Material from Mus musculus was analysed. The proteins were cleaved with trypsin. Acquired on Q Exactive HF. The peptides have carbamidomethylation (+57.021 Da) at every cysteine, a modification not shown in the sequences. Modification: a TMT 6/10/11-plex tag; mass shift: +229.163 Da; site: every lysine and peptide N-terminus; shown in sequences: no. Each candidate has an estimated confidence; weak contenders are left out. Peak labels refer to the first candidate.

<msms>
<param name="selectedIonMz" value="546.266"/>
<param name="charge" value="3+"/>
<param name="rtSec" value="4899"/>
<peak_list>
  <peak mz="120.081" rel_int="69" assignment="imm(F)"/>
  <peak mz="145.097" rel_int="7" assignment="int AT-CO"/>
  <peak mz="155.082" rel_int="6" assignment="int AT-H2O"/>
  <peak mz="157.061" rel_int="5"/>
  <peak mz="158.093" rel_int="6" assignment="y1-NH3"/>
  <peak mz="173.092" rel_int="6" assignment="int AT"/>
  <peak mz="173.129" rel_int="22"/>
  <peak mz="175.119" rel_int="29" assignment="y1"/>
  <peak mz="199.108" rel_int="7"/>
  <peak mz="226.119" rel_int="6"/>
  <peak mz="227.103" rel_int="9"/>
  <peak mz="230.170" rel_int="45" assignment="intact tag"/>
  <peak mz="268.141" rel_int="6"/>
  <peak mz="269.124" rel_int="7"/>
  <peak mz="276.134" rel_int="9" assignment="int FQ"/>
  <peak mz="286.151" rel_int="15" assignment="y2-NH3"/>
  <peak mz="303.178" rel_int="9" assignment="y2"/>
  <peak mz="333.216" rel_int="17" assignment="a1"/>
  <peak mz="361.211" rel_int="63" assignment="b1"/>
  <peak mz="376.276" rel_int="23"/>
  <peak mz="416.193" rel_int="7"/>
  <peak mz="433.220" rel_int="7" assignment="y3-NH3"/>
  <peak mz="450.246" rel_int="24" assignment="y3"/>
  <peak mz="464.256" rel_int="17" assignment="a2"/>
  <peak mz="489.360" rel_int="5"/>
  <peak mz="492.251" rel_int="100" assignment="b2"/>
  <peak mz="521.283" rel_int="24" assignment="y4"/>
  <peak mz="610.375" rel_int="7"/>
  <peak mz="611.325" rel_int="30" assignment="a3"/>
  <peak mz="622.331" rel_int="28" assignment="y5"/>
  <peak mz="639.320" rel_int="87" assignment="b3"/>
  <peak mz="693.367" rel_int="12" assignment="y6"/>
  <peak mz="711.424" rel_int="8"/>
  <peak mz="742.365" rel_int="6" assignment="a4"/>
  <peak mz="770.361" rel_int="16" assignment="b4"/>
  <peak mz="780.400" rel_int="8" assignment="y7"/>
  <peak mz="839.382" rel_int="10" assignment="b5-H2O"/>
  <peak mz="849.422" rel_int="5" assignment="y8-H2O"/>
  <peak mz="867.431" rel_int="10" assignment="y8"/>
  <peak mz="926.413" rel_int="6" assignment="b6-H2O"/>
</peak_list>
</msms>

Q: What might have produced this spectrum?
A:
* MMFMSSATAFQR: firm, 99%

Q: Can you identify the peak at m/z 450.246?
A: mz=450.246; ion=y3; description=the last 3 residues (FQR), charge 1+